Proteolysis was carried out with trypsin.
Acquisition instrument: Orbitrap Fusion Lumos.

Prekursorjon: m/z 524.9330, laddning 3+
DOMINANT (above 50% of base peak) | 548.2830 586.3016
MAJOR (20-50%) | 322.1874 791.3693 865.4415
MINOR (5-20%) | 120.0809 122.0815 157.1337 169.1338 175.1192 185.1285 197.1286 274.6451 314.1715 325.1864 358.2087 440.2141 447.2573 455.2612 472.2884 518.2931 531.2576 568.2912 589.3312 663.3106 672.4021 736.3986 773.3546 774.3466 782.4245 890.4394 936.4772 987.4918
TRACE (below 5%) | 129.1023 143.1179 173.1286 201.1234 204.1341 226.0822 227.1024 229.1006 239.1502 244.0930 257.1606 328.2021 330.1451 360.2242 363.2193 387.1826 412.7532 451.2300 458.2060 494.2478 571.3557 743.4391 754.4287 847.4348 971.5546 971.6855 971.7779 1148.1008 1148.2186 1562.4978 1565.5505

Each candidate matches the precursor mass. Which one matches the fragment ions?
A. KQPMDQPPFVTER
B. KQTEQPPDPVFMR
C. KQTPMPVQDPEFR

KQTPMPVQDPEFR (C). b and y ion matches: 2 for A, 3 for B and 15 for C.

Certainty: confident
Identified fragments:
mz,ion
120.08,b2-18^2
169.13,int PV-28
175.12,y1
197.13,int PV
227.10,int PE
229.10,int PM
239.15,b2-18
244.09,int QD
257.16,b2
274.65,y4^2
322.19,y2
325.19,int PVQ
358.21,b3
387.18,y6-18^2
440.21,int PVQD
451.23,y3
455.26,b4
458.21,int QTPM
494.25,y8^2
531.26,y4-17
548.28,y4
568.29,b5-18
586.30,b5
663.31,y5
754.43,a7
773.35,y6-18
774.35,y6-17
782.42,b7
791.37,y6
890.44,y7
987.49,y8
Apparently also in the isolation window: LAEFAASGVGK, charge 2, m/z 525.28; its peaks: b2 185.13, y2 204.13, b3 314.17, y4 360.22, y5 447.26, y6 518.29, y7 589.33, y8 736.40, y9 865.44, y10 936.48